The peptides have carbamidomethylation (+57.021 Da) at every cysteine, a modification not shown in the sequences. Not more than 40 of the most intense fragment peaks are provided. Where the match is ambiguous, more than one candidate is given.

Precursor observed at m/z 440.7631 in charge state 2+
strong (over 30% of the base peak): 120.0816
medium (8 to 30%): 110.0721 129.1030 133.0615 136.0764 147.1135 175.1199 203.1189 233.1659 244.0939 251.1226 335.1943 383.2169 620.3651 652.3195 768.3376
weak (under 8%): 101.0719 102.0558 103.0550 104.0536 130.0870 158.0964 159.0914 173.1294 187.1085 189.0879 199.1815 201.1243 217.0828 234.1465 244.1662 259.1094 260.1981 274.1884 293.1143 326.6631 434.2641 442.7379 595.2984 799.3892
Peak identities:
y1 147.1135
y2 234.1465
y3 335.1943
y4 434.2641
y6 620.3651
y1-H2O 129.1030
y1-NH3 130.0870
a2 233.1659
LS-CO internal 173.1294
SV internal 187.1085
TS internal 189.0879
LS internal 201.1243
imm(F) 120.0816
Possible sequences:
- FLSVVTSK	high
Monoisotopic mass: 879.5066 Da; Bond coverage: 5 of 7; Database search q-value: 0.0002; Protein's organism: Candida albicans; Measured neutral mass: 879.512 Da
Probably mixed in: FMDQFGPDHAR [z=3] - y1 175.1199, y3 383.2169, y5 595.2984, y6 652.3195, y7 799.3892

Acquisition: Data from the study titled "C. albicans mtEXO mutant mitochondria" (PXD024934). Taxon: Candida albicans. Conditions of this sample: material: isolated mitochondria; extract: FASP trypsin digest. Enzymatic digestion was performed using trypsin. These are HCD spectra acquired on LTQ Orbitrap Elite.